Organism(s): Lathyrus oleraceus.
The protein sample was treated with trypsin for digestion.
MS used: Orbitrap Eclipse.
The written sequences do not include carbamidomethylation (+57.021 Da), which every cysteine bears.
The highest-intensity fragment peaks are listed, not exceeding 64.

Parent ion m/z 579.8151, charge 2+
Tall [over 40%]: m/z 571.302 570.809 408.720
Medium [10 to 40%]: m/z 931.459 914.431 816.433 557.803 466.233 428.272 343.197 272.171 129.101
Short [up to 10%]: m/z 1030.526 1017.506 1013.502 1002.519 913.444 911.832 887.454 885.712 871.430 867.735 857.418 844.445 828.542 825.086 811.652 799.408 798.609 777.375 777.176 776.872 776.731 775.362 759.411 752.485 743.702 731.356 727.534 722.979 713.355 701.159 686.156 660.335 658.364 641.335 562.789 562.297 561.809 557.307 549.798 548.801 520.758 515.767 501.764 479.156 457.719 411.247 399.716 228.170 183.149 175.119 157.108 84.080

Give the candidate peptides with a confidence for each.
KVDGTTERPR
Certainty: almost certain, 99%
Other candidates: nothing close

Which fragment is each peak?
84.080 [K-NH3 immonium]; 157.108 [y(1)-H2O]; 175.119 [y(1)]; 228.170 [b(2)]; 272.171 [y(2)]; 343.197 [b(3)]; 399.716 [y(7)-H2O++]; 408.720 [y(7)++]; 411.247 [y(3)-NH3]; 428.272 [y(3)]; 457.719 [y(8)-NH3++]; 466.233 [y(8)++]; 515.767 [y(9)++]; 570.809 [precursor-H2O++]; 571.302 [precursor-NH3++]; 641.335 [y(5)-NH3]; 658.364 [y(5)]; 731.356 [b(7)]; 759.411 [y(6)]; 799.408 [y(7)-NH3]; 816.433 [y(7)]; 887.454 [b(8)]; 913.444 [y(8)-H2O]; 914.431 [y(8)-NH3]; 931.459 [y(8)]; 1013.502 [y(9)-NH3]; 1030.526 [y(9)]

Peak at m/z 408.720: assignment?
The ion y(7)++ gives the peak at m/z 408.720; it corresponds to the last 7 residues (GTTERPR), charge 2+.